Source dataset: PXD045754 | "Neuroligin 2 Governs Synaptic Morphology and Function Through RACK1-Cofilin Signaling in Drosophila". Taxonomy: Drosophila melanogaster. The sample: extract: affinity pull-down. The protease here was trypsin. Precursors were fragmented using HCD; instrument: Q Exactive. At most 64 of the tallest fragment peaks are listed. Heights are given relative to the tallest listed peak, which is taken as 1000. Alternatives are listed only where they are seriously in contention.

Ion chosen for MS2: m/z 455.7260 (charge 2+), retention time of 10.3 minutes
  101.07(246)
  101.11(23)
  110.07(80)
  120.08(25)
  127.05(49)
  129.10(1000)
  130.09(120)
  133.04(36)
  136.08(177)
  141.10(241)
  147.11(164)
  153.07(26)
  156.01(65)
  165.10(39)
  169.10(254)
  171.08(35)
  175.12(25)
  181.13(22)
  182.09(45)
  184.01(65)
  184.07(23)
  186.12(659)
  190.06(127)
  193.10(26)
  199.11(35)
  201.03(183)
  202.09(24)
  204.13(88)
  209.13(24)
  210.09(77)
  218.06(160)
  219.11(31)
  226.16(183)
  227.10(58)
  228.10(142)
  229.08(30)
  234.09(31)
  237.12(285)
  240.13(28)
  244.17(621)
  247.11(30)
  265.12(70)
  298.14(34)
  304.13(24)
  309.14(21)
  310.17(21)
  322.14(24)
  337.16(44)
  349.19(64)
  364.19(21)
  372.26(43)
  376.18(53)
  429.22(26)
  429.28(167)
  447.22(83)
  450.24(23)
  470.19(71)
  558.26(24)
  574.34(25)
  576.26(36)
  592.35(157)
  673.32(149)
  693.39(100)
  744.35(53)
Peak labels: y1 +K 147.11 | y2 +P 244.17 | y3 +K 372.26 | y4 +G 429.28 | y5 +Y 592.35 | y6 +T 693.39 | b2 +GC[Carbamidomethyl] 218.06 | y1-H2O 129.10 | y1-NH3 130.09 | y2-H2O 226.16 | a2 190.06 | precursor-NH3²⁺ 447.22 | int(TYG-H2O) 304.13 | int(TYG) 322.14 | int(YGK) 349.19 | imm. K 101.11 | imm. C(cam) 133.04 | imm. Y 136.08
Proposed sequence: GC[Carbamidomethyl]TYGKPK
Reliability: very strong, 99%
Could also be: none in contention
Mods: carbamidomethylation on C2; Elemental formula: C39H63N11O12S; Calculated monoisotopic mass: 909.4378 Da; Mass error: -0.4 ppm; Share of listed intensity explained: 47%; From protein: Large ribosomal subunit protein eL15 (RpL15, O17445); Position in protein: 78-85; Neutral mass: 909.437 Da